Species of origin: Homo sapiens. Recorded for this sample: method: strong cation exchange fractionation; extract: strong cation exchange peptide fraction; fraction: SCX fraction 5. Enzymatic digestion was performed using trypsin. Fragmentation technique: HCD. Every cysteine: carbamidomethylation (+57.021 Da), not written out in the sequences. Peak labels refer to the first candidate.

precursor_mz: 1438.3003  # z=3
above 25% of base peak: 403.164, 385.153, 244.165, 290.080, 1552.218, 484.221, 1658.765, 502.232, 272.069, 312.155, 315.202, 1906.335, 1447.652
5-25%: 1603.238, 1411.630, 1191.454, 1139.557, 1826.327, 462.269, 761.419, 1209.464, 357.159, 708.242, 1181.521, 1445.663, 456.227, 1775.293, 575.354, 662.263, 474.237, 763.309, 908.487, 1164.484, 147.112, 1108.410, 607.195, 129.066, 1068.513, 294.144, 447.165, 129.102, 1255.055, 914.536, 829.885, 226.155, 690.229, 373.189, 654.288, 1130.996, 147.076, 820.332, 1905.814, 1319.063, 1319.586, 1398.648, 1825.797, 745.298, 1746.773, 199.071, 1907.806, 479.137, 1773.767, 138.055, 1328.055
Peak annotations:
y1 +K 147.112
y2 +P 244.165
y3 +A 315.202
y4 +F 462.269
y5 +L 575.354
y7 +GE 761.419
y8 +F 908.487
y9 +C 1068.513
y10 +A 1139.557
y12 +CV 1398.648
y14 +PY 1658.765
y14^2 829.885
y19^2 1130.996
y20^2 +T 1181.521
y21^2 +F 1255.055
y24^2 +GQQ 1411.630
y27^2 +PLA 1552.218
y30^2 +CQT 1746.773
y31^2 +G 1775.293
y32^2 +T 1825.797
y33^2 +C 1905.814
b2 +EC 290.080
b3 +L 403.164
b4 +V 502.232
b5 +C 662.263
b6 +T 763.309
b7 +G 820.332
b9 +CQ 1108.410
b10 +T 1209.464
y1-H2O 129.102
y2-H2O 226.155
b2-H2O 272.069
b3-H2O 385.153
b4-H2O 484.221
b6-H2O 745.298
b10-H2O 1191.454
b23-NH3^2 1319.063
a4 474.237
internal AG 129.066
internal CLV 373.189
internal TGCQ 447.165
internal CTGC 479.137
Call: ECLVCTGCQTPLAGQQFTSRDEDPYCVACFGELFAPK with an M+1 precursor
Conf.: probable, 90%
Other contenders: nothing close
Chemical formula: C184H279N49O61S5
Calculated monoisotopic mass: 4310.8840 Da
Cleavages seen: 23 of 36
Neutral mass: 4311.879 Da (M+1 peak)